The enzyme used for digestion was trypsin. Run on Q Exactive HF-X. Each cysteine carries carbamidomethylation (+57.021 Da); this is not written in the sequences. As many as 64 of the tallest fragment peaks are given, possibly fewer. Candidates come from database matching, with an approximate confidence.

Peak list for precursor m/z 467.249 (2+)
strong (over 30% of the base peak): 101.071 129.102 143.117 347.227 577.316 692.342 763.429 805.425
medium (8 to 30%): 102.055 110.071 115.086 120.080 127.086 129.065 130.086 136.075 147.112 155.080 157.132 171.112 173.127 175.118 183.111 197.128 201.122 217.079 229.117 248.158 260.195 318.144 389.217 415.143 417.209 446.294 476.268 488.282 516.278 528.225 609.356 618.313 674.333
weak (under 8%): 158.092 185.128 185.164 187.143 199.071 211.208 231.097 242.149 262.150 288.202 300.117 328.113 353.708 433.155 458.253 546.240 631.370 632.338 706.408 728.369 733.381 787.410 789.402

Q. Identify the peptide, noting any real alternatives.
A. GALDTESLK, 99%

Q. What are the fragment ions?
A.
mz,ion
101.07,a2
102.06,immonium E
129.07,b2
129.10,y1-H2O
130.09,y1-NH3
147.11,y1
157.13,int AL-CO
173.13,int SL-CO
183.11,int SL-H2O
185.13,int AL
199.07,int DT-H2O
201.12,int SL
217.08,int DT
229.12,int LD
231.10,int TE
242.15,b3
260.20,y2
347.23,y3
433.16,int DTES
458.25,y4-H2O
476.27,y4
577.32,y5
674.33,y6-H2O
692.34,y6
787.41,y7-H2O
805.43,y7

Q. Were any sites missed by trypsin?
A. None.

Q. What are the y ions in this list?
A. y1, y2, y3, y4, y5, y6 and y7.

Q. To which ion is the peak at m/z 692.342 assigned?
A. At m/z 692.342: y6, corresponding to the last 6 residues (DTESLK), charge 1+.

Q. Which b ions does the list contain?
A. b2 and b3.